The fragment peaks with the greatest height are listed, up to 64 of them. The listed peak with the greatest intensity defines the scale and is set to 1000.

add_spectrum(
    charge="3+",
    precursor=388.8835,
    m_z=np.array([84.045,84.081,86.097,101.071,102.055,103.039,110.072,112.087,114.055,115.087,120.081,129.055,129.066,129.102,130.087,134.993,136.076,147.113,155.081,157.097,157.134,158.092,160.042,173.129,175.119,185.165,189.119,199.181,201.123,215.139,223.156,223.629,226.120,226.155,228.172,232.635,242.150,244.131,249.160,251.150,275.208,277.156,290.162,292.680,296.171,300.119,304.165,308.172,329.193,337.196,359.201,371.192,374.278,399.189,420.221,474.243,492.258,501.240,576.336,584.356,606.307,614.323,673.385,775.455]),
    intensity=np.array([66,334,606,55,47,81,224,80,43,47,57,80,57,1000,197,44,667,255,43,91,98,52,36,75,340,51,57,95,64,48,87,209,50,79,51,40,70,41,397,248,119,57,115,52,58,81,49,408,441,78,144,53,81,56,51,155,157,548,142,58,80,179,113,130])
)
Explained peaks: 84.08 -> imm. K-NH3 | 86.10 -> imm. L/I | 110.07 -> imm. H | 129.10 -> y1-H2O | 130.09 -> y1-NH3 | 147.11 -> y1 | 223.16 -> a2 | 251.15 -> b2 | 275.21 -> y2 | 290.16 -> b3-H2O | 300.12 -> internal-PSD | 308.17 -> b3 | 337.20 -> y6++ | 374.28 -> y3 | 399.19 -> internal-PSDV | 474.24 -> b5-H2O | 492.26 -> b5 | 576.34 -> y5 | 673.39 -> y6
Peptide call: HLGPSPSDVKK
Conf.: high
Next best: nothing close
Mods: none
Molecular formula: C51H85N15O16
Matched intensity: 46%
Bonds covered: 7 of 10
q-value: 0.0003
Protein match: Glycine dehydrogenase (decarboxylating), mitochondrial (GCV2, P49095)
Residues whose order the peaks leave open: H1-L2, P4-S5, S7-D8

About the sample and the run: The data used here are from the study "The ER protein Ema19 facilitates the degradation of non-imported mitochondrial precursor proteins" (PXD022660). The study's record names Chlamydomonas reinhardtii and Saccharomyces cerevisiae. Sample conditions: material: cell lysate; medium: full medium with 2% glucose; extract: GFP-Trap co-immunoprecipitation, on-bead tryptic digest. Peptides were produced with trypsin as the protease. MS instrument: Q Exactive HF. Fragments with a clear isotope pattern were recalculated as singly charged ions.